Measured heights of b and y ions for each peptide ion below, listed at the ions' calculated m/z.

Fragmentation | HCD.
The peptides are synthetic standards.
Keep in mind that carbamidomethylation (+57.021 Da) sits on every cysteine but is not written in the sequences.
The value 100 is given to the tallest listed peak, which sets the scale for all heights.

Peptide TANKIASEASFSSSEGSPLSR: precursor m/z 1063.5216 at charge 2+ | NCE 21
[415.230,36] = b4
[472.288,75] = y4
[528.314,89] = b5
[599.351,65] = b6
[616.341,38] = y6
[815.426,69] = b8
[832.416,25] = y8
[886.463,56] = b9
[919.448,38] = y9
[920.458,20] = y18++
[973.495,32] = b10
[977.479,37] = y19++
[1006.480,57] = y10
[1120.563,45] = b11
[1153.548,43] = y11
[1240.580,67] = y12
[1294.627,20] = b13
[1311.618,52] = y13
[1440.660,16] = y14
[1510.702,26] = b15
[1527.692,68] = y15
[1598.729,100] = y16
[1654.755,37] = b17
[1711.813,44] = y17

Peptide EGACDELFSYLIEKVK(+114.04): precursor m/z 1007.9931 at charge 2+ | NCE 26
[261.156,81] = y1
[360.224,38] = y2
[418.139,10] = b4
[488.319,42] = y3
[617.362,55] = y4
[662.209,13] = b6
[730.446,52] = y5
[775.293,27] = b7
[843.530,48] = y6
[879.443,20] = y13++
[922.361,23] = b8
[1006.593,33] = y7
[1009.393,11] = b9
[1093.625,100] = y8
[1240.694,96] = y9
[1285.541,20] = b11
[1353.778,33] = y10
[1754.831,17] = b15

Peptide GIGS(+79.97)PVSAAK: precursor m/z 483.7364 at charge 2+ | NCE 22
[147.113,5] = y1
[171.113,29] = b2
[218.150,4] = y2
[228.134,6] = b3
[286.674,1] = y6++
[289.187,3] = y3
[376.219,10] = y4
[395.133,3] = b4
[398.684,8] = y8++
[455.226,7] = y9++
[475.287,1] = y5
[572.340,38] = y6
[591.254,2] = b6
[739.339,7] = y7
[796.360,100] = y8
[820.360,1] = b9

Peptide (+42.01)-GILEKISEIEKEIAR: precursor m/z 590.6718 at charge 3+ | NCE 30
[175.119,11] = y1
[213.123,38] = b2
[246.156,6] = y2
[308.692,17] = y5++
[326.207,31] = b3
[359.240,17] = y3
[373.214,7] = y6++
[429.756,26] = y7++
[455.250,11] = b4
[488.283,43] = y4
[494.277,7] = y8++
[537.793,21] = y9++
[583.345,3] = b5
[594.335,46] = y10++
[616.378,38] = y5
[658.383,67] = y11++
[696.429,12] = b6
[706.388,4] = b12++
[722.904,100] = y12++
[745.420,33] = y6
[779.446,70] = y13++
[783.461,3] = b7
[858.504,10] = y7
[912.504,17] = b8
[987.547,3] = y8
[1025.588,4] = b9
[1074.579,18] = y9
[1154.630,4] = b10
[1187.663,7] = y10

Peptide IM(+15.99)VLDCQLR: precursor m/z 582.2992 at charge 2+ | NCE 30
[175.119,9] = y1
[261.127,41] = b2
[288.203,3] = y2
[360.195,22] = b3
[416.262,3] = y3
[473.279,1] = b4
[525.757,7] = y8++
[576.292,19] = y4
[691.319,34] = y5
[804.403,58] = y6
[903.472,100] = y7
[1050.507,8] = y8

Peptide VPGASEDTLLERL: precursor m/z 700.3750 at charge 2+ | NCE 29
[197.128,4] = b2
[254.150,2] = b3
[288.203,3] = y2
[325.187,4] = b4
[417.246,3] = y3
[530.330,3] = y4
[634.828,1] = b12++
[643.414,2] = y5
[650.841,100] = y12++
[656.289,2] = b7
[744.461,6] = y6
[859.488,5] = y7
[988.531,4] = y8
[1075.563,9] = y9
[1146.600,3] = y10
[1203.622,14] = y11
[1300.674,3] = y12

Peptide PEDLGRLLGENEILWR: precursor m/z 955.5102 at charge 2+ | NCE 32
[175.119,27] = y1
[227.103,4] = b2
[342.130,12] = b3
[361.198,6] = y2
[455.214,2] = b4
[474.282,5] = y3
[587.366,13] = y4
[597.809,3] = b11++
[662.331,17] = b12++
[668.336,7] = b6
[699.896,2] = y11++
[716.409,3] = y5
[718.873,3] = b13++
[728.407,2] = y12++
[775.415,2] = b14++
[781.420,3] = b7
[784.949,100] = y13++
[830.452,7] = y6
[842.462,22] = y14++
[868.454,1] = b15++
[894.504,5] = b8
[906.984,1] = y15++
[951.526,2] = b9
[959.495,2] = y7
[1016.516,15] = y8
[1080.568,8] = b10
[1129.600,10] = y9
[1194.611,2] = b11
[1242.684,11] = y10
[1323.654,12] = b12
[1436.738,3] = b13
[1549.822,7] = b14
[1735.901,4] = b15

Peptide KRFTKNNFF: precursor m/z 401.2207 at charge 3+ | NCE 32
[166.086,100] = y1
[285.203,4] = b2
[313.155,6] = y2
[335.171,2] = y5++
[388.232,15] = b6++
[445.254,23] = b7++
[459.229,3] = y7++
[518.788,11] = b8++
[533.319,16] = b4
[661.414,8] = b5
[775.457,5] = b6
[889.500,4] = b7

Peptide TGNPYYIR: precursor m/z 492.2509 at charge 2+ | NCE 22
[159.076,13] = b2
[175.119,3] = y1
[273.119,30] = b3
[288.203,3] = y2
[356.195,27] = y5++
[413.216,26] = y6++
[451.266,6] = y3
[614.330,7] = y4
[711.382,100] = y5
[825.425,9] = y6
[882.447,4] = y7